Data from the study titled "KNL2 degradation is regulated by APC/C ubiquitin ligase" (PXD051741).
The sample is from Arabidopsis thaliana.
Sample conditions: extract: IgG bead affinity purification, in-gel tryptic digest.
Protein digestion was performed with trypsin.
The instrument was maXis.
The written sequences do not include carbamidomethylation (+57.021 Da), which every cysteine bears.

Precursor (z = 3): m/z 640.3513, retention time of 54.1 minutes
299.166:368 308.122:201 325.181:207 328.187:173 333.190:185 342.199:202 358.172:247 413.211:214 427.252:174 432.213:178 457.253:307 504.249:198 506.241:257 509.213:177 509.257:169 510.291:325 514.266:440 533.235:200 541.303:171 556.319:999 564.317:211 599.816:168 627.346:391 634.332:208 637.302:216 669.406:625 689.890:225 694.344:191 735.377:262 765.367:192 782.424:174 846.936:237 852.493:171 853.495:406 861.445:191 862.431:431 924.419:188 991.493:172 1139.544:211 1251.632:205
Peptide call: ILENAGHLPLAYITASVH (90%)
Mods: none
Calculated mass: 1918.0312 Da
Precursor error: +0.4 ppm
Intensity explained: 32%
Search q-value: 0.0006
Specificity: one end was not made by the enzyme
Order not shown by the fragments: N4-A5, G6-H7, L8-L10, A11-Y12, A15-H18
Fragment ions: 556.32 -> b11-H2O^2, 514.27 -> y5, 627.35 -> y6, 735.38 -> b7, 846.94 -> y16^2, 689.89 -> y13^2, 413.21 -> y4, 861.45 -> y8, 782.42 -> y15^2, 541.30 -> b5